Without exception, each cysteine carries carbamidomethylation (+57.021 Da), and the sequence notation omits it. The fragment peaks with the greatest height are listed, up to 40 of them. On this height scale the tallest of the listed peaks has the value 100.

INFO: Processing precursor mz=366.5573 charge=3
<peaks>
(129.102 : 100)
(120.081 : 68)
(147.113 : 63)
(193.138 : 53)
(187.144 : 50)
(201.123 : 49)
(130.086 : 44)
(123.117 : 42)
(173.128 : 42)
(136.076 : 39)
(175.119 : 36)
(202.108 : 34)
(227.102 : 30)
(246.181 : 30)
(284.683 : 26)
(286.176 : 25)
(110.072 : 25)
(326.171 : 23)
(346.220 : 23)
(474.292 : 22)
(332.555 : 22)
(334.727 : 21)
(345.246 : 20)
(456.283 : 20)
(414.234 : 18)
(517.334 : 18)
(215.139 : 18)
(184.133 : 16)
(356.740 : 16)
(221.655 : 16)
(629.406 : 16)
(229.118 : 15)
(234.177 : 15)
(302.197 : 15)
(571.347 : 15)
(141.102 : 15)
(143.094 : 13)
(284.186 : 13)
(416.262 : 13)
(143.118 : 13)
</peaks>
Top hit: LKDIGPEVVK
Reliability: 98%
Competing matches: nothing close
Chemical formula: C50H88N12O15
Precursor error: +0.8 ppm
Explained intensity: 37%
Cleavages seen: 5 of 9
From protein: Peroxisomal multifunctional enzyme type 2 (HSD17B4, P51659)
Location: 635-644
Protein's organism: Homo sapiens
Order not fixed by the main ion series: L1-G5
Fragment matches: 147.113 = y1, 246.181 = y2, 345.246 = y3, 173.128 = y3^2, 474.292 = y4, 571.347 = y5, 286.176 = y5^2, 129.102 = y1-18, 130.086 = y1-17, 456.283 = y4-18, 326.171 = internal-PEV, 414.234 = internal-KDIG

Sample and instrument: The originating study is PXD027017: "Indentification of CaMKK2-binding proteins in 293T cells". Sample origin: Homo sapiens. The sample: strain: HEK293T; material: cells; genotype: Flag empty vector; treatment: pull-down control (Flag empty vector); extract: anti-Flag immunoprecipitate. Digestion protease: trypsin. Data were collected with HCD fragmentation on Q Exactive.